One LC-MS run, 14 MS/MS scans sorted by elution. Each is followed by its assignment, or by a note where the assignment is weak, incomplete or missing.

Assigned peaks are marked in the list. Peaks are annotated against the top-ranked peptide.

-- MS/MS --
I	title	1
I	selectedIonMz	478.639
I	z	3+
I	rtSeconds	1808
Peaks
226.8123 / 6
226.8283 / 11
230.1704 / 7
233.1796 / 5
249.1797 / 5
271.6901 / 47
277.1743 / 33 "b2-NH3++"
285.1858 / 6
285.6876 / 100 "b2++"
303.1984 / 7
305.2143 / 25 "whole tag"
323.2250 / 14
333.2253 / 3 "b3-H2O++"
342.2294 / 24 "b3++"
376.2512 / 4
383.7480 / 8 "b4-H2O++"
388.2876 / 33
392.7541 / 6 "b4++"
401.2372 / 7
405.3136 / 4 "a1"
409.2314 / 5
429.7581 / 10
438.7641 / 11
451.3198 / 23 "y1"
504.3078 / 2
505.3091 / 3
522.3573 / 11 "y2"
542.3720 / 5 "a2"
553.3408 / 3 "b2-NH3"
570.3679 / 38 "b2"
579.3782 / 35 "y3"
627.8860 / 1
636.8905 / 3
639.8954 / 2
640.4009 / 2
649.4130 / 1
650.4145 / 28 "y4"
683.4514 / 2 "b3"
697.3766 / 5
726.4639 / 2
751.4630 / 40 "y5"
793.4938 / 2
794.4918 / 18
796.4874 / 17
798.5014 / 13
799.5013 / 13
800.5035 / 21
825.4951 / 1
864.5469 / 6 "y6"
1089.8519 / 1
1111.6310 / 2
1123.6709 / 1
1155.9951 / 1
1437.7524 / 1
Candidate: K(+304.21)HITAGAK(+304.21) 65%; else (+304.21)-KHITAGAK(+304.21) 20%

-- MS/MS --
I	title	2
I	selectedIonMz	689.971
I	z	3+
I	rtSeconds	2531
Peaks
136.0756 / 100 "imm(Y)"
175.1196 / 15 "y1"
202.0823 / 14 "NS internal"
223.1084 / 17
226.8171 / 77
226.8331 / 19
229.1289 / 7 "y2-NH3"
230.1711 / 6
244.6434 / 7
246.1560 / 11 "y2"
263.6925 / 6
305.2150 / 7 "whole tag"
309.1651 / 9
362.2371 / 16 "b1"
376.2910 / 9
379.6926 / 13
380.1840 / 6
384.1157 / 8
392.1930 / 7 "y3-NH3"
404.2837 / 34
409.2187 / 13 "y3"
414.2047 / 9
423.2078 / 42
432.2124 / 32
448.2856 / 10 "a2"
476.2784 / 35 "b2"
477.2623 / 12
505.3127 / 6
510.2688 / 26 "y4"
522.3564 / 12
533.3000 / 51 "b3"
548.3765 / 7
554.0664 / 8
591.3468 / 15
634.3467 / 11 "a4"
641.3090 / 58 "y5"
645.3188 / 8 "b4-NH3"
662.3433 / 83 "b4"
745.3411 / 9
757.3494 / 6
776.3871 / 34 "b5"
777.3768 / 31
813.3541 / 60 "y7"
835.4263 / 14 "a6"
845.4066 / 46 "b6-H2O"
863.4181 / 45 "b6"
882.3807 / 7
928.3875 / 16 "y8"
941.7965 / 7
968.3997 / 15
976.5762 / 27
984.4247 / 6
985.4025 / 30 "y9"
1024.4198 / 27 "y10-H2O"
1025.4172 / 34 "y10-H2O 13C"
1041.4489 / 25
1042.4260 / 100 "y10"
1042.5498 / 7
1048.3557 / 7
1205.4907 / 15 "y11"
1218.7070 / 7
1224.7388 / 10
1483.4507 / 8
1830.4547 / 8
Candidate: (+304.21)-GNGENSYGGN(+0.98)GDMTYAR 99%

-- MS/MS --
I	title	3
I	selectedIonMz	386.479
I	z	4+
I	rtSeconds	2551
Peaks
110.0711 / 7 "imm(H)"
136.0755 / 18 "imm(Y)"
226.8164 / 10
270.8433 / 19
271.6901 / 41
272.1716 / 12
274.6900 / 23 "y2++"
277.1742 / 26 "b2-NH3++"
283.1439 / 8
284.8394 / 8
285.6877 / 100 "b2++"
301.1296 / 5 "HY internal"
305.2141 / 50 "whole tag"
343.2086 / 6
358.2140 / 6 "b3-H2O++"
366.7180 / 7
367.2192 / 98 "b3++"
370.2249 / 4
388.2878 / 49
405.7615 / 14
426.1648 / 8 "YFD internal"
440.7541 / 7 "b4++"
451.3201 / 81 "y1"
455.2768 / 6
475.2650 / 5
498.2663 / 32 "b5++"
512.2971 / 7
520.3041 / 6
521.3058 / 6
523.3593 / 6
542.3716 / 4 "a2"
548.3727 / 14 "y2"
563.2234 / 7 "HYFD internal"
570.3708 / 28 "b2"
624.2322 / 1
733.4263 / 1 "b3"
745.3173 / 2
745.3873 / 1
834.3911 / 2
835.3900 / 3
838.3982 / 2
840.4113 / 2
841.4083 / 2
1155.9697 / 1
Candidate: K(+304.21)HYFDPK(+304.21) 70%; else (+304.21)-KHYFDPK(+304.21) 10%

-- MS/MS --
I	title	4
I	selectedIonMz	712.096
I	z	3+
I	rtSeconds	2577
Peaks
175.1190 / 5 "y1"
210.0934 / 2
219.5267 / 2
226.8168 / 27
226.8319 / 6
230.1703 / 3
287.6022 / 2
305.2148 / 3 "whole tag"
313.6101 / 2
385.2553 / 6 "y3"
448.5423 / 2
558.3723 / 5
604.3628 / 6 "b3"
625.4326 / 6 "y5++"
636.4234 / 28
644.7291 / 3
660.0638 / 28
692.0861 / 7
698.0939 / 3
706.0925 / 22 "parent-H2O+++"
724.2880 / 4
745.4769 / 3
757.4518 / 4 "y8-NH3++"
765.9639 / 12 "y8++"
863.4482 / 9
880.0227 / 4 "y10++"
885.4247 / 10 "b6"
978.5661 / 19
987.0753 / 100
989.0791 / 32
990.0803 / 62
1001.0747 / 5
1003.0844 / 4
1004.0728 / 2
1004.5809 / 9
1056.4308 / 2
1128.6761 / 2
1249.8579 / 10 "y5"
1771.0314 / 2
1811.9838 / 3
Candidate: (+304.21)-AVESGDK(+304.21)K(+304.21)PLR + a sodium ion in place of a proton (+21.982 Da) (site open) 90%

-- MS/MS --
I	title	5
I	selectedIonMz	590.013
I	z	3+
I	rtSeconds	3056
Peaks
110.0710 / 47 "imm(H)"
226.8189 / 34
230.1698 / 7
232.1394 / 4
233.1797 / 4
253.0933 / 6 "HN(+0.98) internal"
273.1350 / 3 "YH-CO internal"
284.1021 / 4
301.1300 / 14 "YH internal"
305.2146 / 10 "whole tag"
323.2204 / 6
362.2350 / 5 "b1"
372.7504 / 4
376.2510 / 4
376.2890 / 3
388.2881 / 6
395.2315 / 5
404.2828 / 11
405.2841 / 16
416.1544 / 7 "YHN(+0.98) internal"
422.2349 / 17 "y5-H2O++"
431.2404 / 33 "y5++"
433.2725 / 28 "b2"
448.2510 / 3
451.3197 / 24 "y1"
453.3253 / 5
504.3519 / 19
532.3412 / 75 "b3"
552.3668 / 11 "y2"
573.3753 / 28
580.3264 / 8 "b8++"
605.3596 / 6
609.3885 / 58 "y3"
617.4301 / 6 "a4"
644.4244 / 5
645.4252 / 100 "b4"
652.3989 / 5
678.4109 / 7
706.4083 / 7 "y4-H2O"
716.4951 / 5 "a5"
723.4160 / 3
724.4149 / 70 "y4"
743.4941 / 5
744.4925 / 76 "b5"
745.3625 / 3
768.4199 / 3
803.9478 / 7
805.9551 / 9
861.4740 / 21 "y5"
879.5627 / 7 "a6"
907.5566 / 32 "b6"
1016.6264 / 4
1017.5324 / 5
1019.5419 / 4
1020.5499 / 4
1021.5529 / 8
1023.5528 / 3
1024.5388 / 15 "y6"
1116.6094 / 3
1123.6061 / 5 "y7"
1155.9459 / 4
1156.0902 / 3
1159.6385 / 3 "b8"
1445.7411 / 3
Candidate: (+304.21)-GAVIVYHN(+0.98)GTK(+304.21) 99%

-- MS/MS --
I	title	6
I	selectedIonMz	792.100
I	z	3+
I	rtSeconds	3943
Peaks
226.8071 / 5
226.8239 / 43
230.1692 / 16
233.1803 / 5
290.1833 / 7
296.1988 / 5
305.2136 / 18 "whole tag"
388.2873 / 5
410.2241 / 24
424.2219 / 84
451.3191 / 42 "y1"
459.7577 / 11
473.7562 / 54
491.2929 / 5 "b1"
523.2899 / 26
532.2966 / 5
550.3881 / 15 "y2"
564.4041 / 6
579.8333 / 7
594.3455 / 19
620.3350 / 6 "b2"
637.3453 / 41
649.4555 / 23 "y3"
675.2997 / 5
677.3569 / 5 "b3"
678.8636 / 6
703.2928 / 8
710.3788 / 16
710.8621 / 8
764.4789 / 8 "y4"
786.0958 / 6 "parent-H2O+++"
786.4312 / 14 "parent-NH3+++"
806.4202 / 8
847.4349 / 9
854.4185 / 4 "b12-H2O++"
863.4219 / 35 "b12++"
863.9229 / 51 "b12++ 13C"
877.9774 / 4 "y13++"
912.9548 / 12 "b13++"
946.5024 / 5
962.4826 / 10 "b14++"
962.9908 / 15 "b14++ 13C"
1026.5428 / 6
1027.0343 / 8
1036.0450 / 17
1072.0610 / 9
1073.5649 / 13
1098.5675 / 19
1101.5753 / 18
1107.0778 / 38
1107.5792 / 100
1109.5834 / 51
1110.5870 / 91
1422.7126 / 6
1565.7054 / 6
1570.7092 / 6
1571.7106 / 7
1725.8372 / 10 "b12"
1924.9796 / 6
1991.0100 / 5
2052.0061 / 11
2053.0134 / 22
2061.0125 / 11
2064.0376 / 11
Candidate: (+304.21)-WEGITRP(+15.99)YSAEDVVK(+304.21) 35%

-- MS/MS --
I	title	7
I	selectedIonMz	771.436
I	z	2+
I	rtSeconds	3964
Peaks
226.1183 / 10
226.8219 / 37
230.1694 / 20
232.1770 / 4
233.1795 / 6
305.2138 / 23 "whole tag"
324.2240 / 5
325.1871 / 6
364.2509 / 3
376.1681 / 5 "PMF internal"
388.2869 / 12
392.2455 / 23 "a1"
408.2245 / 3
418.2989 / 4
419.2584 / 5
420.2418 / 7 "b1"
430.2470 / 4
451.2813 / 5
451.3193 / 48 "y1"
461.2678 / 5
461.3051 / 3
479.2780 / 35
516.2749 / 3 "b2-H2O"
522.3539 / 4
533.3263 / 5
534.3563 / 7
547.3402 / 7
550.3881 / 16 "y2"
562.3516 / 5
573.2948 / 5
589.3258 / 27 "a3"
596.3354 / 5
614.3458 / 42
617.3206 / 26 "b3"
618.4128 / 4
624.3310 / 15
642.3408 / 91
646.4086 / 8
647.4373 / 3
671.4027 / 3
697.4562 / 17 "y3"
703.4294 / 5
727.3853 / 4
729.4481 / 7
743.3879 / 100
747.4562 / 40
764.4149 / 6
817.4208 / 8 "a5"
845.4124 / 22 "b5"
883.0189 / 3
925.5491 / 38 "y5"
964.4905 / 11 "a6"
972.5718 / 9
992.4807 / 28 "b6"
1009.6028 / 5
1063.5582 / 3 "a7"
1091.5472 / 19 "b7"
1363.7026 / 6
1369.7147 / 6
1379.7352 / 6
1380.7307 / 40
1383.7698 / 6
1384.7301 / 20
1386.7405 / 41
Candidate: (+304.21)-DNT(-18.01)PMFVK(+304.21) 70%; else (+304.21)-D(-18.01)NTPMFVK(+304.21) 10%

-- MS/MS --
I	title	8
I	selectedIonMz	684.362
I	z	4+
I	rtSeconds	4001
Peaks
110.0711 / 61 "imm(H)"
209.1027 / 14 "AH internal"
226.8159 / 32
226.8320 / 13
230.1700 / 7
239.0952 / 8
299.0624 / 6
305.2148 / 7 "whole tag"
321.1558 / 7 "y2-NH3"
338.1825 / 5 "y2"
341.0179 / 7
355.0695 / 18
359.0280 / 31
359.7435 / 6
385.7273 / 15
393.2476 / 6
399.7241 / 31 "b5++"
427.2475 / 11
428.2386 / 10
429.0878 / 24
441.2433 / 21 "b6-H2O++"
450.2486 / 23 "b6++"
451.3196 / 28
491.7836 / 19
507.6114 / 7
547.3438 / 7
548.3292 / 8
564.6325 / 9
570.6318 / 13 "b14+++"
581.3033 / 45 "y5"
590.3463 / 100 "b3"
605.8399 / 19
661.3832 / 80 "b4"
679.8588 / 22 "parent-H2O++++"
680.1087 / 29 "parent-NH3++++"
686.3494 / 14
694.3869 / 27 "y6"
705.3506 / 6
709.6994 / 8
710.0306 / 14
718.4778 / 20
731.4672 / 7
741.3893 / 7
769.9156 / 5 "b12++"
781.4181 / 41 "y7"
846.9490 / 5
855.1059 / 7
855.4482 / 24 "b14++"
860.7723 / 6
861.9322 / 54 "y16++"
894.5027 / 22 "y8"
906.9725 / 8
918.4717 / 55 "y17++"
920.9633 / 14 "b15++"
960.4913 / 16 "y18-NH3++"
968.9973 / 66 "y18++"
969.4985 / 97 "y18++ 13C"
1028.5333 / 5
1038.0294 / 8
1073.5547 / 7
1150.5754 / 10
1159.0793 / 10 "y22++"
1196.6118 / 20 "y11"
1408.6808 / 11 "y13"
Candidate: (+304.21)-IGDAHTIGTRPDNGMLSLGVSYR 99%

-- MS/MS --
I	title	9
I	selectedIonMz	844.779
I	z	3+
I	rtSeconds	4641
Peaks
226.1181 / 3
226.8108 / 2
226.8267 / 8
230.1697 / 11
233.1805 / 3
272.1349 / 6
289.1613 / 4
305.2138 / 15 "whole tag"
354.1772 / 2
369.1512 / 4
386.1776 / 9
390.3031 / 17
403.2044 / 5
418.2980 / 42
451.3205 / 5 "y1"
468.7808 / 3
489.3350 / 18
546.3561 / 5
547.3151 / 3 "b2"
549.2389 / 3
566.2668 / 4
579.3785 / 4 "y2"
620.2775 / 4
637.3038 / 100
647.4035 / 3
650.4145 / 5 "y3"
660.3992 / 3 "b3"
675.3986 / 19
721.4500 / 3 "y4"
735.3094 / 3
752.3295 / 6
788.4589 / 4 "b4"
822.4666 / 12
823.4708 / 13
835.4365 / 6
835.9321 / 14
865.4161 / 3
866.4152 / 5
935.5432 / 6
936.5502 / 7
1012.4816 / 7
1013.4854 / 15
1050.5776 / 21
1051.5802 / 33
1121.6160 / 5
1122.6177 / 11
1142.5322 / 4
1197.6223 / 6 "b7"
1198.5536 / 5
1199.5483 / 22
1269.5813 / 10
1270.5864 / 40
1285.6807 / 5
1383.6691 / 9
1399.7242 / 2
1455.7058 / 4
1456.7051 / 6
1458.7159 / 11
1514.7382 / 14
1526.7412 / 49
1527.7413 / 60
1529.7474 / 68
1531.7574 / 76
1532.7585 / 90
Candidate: (+304.21)-NQIQFFDPQQMEAAQK(+304.21) at M+1 85%

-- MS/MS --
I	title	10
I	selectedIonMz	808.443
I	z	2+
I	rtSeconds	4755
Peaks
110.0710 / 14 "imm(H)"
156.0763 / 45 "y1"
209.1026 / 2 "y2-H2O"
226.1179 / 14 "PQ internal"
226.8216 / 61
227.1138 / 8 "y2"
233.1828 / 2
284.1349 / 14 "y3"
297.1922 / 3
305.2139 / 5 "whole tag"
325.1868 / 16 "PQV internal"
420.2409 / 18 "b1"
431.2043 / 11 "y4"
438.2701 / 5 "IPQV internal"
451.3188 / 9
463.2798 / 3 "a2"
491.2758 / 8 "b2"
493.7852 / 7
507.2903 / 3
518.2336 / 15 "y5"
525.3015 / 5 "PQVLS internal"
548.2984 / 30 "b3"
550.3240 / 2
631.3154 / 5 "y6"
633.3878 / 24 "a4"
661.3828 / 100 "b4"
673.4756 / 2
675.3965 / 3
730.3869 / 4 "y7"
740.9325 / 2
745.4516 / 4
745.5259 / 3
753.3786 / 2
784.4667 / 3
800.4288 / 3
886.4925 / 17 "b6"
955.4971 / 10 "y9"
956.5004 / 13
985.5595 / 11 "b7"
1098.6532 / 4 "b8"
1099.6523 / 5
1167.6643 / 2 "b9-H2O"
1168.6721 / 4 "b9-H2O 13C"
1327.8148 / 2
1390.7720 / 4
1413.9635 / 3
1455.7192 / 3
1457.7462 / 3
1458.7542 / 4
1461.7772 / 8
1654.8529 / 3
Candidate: (+304.21)-DAGIPQVLSFGAH 99%

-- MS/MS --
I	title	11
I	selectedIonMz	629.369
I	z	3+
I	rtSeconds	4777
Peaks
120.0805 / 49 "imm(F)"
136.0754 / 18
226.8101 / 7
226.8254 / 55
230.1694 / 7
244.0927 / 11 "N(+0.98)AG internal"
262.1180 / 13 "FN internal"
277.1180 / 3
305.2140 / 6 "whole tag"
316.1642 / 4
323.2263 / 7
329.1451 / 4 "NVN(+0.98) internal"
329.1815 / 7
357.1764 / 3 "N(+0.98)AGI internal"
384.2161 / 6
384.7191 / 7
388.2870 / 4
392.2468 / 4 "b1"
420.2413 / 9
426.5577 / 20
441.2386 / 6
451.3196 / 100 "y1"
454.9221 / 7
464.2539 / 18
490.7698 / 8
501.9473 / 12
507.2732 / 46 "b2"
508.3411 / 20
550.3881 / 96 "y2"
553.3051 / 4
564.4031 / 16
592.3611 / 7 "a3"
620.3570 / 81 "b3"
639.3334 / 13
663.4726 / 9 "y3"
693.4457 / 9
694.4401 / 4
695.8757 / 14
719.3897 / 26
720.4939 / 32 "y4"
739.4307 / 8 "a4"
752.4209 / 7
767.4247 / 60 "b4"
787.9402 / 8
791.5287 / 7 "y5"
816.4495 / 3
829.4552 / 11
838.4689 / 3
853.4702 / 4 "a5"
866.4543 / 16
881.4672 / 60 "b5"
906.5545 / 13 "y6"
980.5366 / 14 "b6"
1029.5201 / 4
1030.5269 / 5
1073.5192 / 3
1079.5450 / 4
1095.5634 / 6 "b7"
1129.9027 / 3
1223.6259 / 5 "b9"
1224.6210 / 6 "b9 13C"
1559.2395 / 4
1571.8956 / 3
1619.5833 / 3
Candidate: (+304.21)-SDLFNVN(+0.98)AGIVK(+304.21) 99%

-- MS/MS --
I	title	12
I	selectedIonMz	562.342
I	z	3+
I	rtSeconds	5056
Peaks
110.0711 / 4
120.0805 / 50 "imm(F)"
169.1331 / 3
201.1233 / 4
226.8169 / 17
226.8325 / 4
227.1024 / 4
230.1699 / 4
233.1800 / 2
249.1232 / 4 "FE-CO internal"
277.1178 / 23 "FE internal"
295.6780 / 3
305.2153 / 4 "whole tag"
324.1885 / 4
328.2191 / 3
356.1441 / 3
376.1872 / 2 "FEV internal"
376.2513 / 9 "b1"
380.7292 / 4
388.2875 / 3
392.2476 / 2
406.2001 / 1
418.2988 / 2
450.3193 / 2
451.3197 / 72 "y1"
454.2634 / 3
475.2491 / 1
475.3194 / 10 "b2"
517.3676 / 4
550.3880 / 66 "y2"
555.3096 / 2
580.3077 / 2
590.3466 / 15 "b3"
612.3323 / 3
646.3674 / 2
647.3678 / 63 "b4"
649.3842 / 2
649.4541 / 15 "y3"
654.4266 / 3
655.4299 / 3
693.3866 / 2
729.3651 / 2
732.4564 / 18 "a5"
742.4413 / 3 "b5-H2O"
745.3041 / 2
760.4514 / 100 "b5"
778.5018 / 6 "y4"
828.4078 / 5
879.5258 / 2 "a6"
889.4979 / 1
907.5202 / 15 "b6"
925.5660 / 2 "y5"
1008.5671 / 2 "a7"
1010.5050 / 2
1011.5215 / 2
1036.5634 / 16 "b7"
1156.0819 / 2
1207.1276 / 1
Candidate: (+304.21)-AVN(+0.98)GLFEVVK(+304.21) 99%

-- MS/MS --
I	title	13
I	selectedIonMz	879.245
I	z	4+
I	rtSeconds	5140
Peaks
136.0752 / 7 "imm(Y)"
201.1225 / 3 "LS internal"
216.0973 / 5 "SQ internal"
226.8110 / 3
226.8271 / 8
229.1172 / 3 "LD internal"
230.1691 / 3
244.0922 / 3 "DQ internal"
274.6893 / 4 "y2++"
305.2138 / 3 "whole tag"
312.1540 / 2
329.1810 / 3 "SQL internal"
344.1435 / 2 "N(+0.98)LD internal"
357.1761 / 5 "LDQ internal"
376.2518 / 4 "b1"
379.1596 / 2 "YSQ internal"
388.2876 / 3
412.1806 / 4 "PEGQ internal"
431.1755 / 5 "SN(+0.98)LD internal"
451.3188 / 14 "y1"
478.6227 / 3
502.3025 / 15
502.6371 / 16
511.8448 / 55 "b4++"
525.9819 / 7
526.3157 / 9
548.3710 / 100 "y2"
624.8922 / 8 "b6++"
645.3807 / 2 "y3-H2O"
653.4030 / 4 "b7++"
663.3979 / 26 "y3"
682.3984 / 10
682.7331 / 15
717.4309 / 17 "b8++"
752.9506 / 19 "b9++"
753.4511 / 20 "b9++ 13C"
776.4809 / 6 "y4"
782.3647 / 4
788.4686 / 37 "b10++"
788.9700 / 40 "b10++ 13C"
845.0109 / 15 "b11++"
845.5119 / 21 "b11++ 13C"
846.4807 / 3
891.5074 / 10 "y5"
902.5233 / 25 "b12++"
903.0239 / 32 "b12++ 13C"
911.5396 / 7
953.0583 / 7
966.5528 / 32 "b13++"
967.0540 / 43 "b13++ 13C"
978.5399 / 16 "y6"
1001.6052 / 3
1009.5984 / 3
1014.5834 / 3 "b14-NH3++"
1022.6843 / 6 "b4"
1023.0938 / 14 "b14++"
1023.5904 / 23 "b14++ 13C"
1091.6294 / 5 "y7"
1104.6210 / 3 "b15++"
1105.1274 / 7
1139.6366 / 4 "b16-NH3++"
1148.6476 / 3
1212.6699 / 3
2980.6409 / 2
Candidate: (+304.21)-ATLK(+304.21)PEGQAALDQLYSQLSN(+0.98)LDPK(+304.21) 99%

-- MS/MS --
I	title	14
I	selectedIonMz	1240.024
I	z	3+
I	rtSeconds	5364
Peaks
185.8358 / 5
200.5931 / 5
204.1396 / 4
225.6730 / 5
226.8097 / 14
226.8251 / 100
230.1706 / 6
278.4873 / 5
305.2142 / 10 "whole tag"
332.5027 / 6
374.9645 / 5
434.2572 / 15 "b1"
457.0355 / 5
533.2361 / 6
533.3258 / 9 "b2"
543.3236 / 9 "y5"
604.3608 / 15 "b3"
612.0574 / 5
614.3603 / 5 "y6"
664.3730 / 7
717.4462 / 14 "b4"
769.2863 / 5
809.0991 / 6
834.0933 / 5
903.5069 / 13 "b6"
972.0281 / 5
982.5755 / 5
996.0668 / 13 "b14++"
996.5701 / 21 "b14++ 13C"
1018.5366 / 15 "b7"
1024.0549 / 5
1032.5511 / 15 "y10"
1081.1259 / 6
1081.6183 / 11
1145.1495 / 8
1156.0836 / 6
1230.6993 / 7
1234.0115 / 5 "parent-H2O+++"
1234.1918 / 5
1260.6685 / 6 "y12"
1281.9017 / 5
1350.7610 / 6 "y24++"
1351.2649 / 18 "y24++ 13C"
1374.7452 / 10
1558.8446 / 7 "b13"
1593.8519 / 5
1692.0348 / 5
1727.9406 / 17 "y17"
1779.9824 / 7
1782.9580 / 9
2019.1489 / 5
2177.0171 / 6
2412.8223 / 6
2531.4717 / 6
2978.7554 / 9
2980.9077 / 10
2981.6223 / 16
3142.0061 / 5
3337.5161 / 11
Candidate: (+304.21)-EVALGEN(+0.98)GIIEGAK(+304.21)PGTVLIDMSSIAPLASR 90%

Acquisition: Proteins were proteolysed with trypsin. The instrument was Orbitrap Fusion Lumos.